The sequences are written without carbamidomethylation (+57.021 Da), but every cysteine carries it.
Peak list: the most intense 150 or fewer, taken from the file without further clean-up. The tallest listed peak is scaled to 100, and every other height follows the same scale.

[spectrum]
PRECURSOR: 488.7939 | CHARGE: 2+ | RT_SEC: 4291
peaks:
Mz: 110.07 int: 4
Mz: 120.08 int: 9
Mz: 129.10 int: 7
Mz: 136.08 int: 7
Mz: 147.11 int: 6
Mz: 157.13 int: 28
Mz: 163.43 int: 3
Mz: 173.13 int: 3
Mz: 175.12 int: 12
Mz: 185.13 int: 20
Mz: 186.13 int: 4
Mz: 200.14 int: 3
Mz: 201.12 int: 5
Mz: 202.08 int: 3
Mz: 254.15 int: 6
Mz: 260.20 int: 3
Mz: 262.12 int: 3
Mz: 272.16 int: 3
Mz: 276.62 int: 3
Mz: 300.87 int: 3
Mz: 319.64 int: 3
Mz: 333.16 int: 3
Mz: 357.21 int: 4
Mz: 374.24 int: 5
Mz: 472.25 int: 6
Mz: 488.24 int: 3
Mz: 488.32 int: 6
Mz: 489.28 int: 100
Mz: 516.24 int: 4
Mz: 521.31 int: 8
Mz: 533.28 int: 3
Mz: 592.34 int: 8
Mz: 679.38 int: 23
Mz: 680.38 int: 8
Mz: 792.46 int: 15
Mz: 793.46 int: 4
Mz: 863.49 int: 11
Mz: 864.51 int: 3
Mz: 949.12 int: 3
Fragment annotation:
- 147.11: y1
- 260.20: y2
- 374.24: y3
- 521.31: y4
- 592.34: y5
- 679.38: y6
- 792.46: y7
- 863.49: y8
- 185.13: b2
- 129.10: y1-H2O
- 357.21: y3-NH3
- 157.13: a2
- 173.13: internal IS-CO
- 201.12: internal IS
- 254.15: internal AIS-H2O
- 262.12: internal FN
- 272.16: internal AIS
- 333.16: internal AFN
- 120.08: immonium F
- 186.13: b2 isotope
- 680.38: y6 isotope
- 793.46: y7 isotope
Call: IAISAFNLK
Probability correct: 99%
Formula: C46H77N11O12; Theoretical neutral mass: 975.5753 Da; Precursor error: -2.1 ppm; Intensity explained: 53%; Bond coverage: 8 of 8; From protein: FRAS1-related extracellular matrix protein 2 (FREM2, Q5SZK8); Peptide ends: one end was not made by the enzyme; Order not fixed by the main ion series: none

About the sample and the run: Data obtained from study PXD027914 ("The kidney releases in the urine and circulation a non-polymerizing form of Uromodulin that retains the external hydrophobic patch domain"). Biological source: Homo sapiens. Experimental condition: material: urine; method: Orbitrap Exploris 480, FAIMS 3 compensation voltages, 180 min gradient. Enzyme: trypsin. Acquired with HCD fragmentation.